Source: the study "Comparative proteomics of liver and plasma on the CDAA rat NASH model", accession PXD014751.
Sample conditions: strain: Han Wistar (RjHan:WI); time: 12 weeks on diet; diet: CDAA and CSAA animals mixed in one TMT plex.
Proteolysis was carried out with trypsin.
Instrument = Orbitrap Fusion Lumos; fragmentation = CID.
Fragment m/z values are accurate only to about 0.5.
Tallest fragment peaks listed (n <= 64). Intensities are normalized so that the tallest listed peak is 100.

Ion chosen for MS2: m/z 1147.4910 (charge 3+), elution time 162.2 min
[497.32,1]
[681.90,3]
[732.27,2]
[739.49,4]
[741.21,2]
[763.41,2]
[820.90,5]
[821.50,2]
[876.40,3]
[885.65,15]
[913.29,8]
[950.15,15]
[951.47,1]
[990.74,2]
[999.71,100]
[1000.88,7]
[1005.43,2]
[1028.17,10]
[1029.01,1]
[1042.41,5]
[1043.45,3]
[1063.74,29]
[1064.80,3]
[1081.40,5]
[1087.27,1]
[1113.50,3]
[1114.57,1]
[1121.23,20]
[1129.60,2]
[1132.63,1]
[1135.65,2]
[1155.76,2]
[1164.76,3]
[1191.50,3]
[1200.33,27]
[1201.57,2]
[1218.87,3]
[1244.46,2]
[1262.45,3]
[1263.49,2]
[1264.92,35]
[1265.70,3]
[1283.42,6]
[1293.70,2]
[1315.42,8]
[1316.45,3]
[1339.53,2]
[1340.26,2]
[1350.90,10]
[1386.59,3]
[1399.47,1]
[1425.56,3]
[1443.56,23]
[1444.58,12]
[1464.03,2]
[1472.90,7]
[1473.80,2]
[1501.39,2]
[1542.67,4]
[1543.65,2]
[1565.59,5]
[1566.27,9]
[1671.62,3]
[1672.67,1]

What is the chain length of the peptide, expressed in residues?
27 residues.

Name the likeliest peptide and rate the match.
[TMT6plex]-EDM[Oxidation]AALEK[TMT6plex]DYEEVGADSAEGDDEGEEY, 99%

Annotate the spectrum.
999.71 -> b13^2+, 1264.92 -> b19^2+, 1063.74 -> b15^2+, 1200.33 -> y11 or b18^2+, 1443.56 -> y14, 1121.23 -> b16^2+, 950.15 -> b12^2+, 885.65 -> b11^2+, 1444.58 -> y14 13C, 1028.17 -> b14^2+, 1350.90 -> b21^2+, 913.29 -> y8, 1315.42 -> y12, 1472.90 -> b23^2+, 1283.42 -> y21^2+, 1042.41 -> y9, 1565.59 -> b25^2+, 820.90 -> b10^2+, 739.49 -> b9^2+, 1542.67 -> y15, 1113.50 -> y10, 681.90 -> b8^2+, 1164.76 -> b17^2+, 1316.45 -> y12 13C, 1671.62 -> y16, 876.40 -> b6, 1218.87 -> y20^2+, 1425.56 -> y14-18, 1386.59 -> y13, 1043.45 -> y9 13C, 1501.39 -> b24^2+, 1543.65 -> y15 13C, 1114.57 -> y10 13C, 1672.67 -> y16 13C

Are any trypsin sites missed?
Total missed: 1 (after K8).

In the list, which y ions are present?
y8, y9, y10, y12, y13, y14, y15, y16, y20 and y21.